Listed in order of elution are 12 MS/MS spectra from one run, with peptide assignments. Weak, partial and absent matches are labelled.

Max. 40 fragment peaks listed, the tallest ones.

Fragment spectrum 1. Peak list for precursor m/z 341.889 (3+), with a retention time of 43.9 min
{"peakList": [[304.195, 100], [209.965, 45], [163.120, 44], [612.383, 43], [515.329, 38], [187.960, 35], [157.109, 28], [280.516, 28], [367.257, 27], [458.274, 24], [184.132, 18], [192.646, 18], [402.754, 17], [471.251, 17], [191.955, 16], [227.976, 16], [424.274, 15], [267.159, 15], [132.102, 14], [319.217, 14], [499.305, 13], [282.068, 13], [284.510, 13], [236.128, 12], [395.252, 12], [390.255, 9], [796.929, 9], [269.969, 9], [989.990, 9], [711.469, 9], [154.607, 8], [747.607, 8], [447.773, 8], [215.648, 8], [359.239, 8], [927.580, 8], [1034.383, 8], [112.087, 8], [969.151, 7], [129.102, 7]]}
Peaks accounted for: y(1) = 132.102 | y(3) = 359.239 | y(5) = 515.329 | y(6) = 612.383 | b(2)^2+ = 157.109 | b(3)-NH3 = 395.252 | b(7)-NH3^2+ = 402.754 | imm R-NH3 = 112.087
Matches:
#1 RRVPGVRAL - 95%

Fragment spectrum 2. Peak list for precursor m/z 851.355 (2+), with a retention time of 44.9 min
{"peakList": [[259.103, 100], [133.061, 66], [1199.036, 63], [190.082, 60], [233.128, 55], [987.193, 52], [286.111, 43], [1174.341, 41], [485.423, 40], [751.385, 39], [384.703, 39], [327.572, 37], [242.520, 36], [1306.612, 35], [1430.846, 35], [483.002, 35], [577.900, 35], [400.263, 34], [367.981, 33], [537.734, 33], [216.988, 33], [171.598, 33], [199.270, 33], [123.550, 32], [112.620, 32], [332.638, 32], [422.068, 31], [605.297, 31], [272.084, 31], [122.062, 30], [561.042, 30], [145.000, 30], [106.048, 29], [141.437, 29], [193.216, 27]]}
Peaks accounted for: no assignments
Matches: no peptide assigned

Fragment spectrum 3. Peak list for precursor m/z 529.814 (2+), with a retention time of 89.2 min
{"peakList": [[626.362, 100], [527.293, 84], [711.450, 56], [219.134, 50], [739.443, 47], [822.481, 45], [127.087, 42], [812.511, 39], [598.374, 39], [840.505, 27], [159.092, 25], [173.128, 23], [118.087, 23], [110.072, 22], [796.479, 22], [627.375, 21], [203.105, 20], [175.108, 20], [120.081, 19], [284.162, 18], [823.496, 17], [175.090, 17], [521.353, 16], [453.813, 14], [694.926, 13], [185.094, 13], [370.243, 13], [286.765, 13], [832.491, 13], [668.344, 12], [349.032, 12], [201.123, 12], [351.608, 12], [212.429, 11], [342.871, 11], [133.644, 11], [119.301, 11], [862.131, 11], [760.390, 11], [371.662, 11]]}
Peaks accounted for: y(1) = 118.087 | y(2) = 219.134 | b(4) = 527.293 | b(5) = 626.362 | b(6) = 739.443 | b(7) = 840.505 | y(2)-H2O = 201.123 | b(7)-H2O = 822.481 | a(6) = 711.450
Matches:
#1 RQIEVLTTV - 95%

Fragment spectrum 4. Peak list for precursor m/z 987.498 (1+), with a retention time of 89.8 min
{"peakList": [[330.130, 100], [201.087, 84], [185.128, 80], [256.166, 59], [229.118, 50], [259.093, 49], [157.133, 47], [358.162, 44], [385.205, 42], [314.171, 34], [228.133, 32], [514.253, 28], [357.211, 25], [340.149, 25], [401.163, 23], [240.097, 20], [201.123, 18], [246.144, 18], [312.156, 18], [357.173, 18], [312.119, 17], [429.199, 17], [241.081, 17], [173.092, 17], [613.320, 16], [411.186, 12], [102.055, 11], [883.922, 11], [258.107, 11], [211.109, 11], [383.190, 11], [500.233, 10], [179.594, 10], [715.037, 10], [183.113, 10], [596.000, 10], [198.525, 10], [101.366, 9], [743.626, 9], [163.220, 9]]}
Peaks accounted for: y(2) = 246.144 | b(2) = 185.128 | b(3) = 256.166 | b(4) = 385.205 | b(5) = 514.253 | b(6) = 613.320 | y(2)-H2O = 228.133 | a(2) = 157.133 | a(4) = 357.211 | int AEE-H2O = 312.119 | int LAE = 314.171 | int AEE = 330.130 | int EEV-H2O = 340.149 | int EEV = 358.162 | int AEEV = 429.199 | imm E = 102.055
Matches:
#1 ALAEEVEQV - 95%

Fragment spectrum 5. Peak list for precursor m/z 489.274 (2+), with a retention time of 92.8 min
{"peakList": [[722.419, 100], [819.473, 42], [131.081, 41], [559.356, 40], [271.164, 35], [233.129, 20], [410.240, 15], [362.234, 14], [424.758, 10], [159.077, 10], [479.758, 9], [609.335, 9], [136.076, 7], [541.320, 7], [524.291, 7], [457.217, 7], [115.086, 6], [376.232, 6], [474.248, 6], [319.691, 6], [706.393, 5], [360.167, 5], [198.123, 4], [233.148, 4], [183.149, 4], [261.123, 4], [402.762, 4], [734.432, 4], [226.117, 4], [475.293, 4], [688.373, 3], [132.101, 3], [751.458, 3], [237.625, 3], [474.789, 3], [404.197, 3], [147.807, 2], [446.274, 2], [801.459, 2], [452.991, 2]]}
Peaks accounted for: y(1) = 132.101 | y(2) = 233.148 | y(5) = 559.356 | y(6) = 722.419 | y(7) = 819.473 | y(7)^2+ = 410.240 | b(2) = 159.077 | y(7)-H2O = 801.459 | a(2) = 131.081 | int PY-CO = 233.129 | int PY = 261.123 | int PYGR = 474.248 | int PYGRIT = 688.373 | imm Y = 136.076
Matches:
#1 SAPYGRITL - 95%

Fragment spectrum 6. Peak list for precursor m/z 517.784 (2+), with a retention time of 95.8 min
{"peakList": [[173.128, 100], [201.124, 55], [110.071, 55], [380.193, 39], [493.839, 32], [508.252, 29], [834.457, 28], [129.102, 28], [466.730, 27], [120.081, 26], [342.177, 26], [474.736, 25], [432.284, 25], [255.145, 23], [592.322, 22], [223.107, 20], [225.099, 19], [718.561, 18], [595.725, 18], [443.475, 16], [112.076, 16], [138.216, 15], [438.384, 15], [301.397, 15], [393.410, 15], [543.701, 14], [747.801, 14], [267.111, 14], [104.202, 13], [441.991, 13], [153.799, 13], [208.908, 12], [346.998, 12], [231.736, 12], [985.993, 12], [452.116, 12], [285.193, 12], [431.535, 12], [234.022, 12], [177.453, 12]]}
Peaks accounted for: y(2) = 255.145 | y(3) = 342.177 | y(5) = 592.322 | y(7) = 834.457 | b(2) = 201.124 | a(2) = 173.128 | int LEH = 380.193 | imm H = 110.071
Matches:
#1 SLLEHLSHV - 60%

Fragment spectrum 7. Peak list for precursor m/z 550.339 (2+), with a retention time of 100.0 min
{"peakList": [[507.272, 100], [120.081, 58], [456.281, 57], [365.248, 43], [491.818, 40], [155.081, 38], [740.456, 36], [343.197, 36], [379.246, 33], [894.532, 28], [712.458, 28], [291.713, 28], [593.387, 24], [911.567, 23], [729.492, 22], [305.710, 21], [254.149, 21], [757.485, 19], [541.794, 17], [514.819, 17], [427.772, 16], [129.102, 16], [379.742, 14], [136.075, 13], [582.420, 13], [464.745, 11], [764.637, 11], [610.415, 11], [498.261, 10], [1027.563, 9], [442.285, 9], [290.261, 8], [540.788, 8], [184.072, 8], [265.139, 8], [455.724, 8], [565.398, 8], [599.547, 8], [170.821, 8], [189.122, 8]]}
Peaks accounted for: no assignments
Matches: unidentified

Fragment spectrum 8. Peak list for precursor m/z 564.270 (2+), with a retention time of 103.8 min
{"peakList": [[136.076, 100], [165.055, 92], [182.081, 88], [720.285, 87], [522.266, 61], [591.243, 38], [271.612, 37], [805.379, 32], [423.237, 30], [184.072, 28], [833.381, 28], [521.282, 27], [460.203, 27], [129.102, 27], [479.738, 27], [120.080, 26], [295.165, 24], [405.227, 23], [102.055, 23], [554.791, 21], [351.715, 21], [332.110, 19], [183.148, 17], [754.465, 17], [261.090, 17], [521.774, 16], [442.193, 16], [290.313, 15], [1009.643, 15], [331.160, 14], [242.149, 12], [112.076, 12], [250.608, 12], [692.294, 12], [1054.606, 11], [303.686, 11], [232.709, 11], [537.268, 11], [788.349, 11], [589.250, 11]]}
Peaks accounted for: y(1) = 182.081 | y(2) = 295.165 | b(3) = 331.160 | b(4) = 460.203 | b(5) = 591.243 | b(6) = 720.285 | b(4)-H2O = 442.193 | a(6) = 692.294 | int SDE = 332.110 | imm E = 102.055 | imm Y = 136.076
Matches:
#1 KSDEMELLY - 98%

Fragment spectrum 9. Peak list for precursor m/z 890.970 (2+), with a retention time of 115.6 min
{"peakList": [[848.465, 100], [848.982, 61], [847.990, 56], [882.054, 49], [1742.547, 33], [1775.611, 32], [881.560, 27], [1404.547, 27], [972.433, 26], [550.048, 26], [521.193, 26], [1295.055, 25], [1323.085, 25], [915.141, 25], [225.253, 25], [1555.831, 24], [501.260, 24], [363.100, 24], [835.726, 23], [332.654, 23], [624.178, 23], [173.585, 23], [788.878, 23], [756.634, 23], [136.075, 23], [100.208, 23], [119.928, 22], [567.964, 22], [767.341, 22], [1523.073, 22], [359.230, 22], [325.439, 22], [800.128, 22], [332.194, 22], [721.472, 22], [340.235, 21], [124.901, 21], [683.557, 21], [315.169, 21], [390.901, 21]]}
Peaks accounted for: no assignments
Matches: unknown

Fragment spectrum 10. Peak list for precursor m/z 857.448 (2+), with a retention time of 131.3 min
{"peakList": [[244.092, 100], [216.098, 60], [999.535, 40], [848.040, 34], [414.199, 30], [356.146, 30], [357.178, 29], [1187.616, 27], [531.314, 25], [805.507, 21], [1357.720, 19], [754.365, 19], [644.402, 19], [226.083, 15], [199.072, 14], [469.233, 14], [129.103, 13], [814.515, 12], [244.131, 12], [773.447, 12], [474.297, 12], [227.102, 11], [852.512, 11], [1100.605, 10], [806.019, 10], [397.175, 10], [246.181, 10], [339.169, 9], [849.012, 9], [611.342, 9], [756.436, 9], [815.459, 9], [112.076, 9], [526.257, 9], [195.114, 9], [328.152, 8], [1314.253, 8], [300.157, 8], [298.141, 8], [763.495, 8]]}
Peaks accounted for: no assignments
Matches: unidentified

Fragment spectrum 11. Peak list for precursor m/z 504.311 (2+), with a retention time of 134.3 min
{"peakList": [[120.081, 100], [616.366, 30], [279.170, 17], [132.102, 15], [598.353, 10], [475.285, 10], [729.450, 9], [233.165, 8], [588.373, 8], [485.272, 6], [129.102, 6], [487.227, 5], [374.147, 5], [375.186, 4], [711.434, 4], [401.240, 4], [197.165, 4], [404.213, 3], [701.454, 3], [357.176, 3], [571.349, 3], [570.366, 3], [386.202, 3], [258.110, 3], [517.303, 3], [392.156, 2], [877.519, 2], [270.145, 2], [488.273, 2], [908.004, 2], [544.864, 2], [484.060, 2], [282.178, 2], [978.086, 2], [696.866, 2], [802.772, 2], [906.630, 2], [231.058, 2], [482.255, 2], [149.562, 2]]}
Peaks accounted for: y(1) = 132.102 | y(2) = 279.170 | b(4) = 404.213 | b(6) = 616.366 | b(7) = 729.450 | b(4)-H2O = 386.202 | b(5)-H2O = 485.272 | b(6)-H2O = 598.353 | b(7)-H2O = 711.434 | a(6) = 588.373 | a(7) = 701.454 | int STSV = 375.186 | int TSVI = 401.240 | imm F = 120.081
Matches:
#1 KSTSVILFL - 95%

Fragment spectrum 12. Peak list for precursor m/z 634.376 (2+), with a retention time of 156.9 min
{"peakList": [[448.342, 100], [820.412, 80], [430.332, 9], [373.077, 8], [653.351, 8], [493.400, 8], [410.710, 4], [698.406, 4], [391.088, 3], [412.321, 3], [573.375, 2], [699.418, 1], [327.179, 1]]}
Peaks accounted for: no assignments
Matches: no confident match

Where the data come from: Derived from Homo sapiens. Cell lysis, HLA class I capture with W6/32 or HLA-DR capture with L243 on Protein A Sepharose, acetic acid elution, MWCO filtration, C18 StageTip desalting; nanoLC-MS/MS on in-house C18 columns, Orbitrap Elite (patients) or Fusion Lumos (cell lines). The sample: material: peripheral blood mononuclear cells; clinical group: acute myeloid leukemia; extract: HLA-bound peptides (immunoprecipitation). Enzyme: none (no digestion step). Fragmentation type: HCD.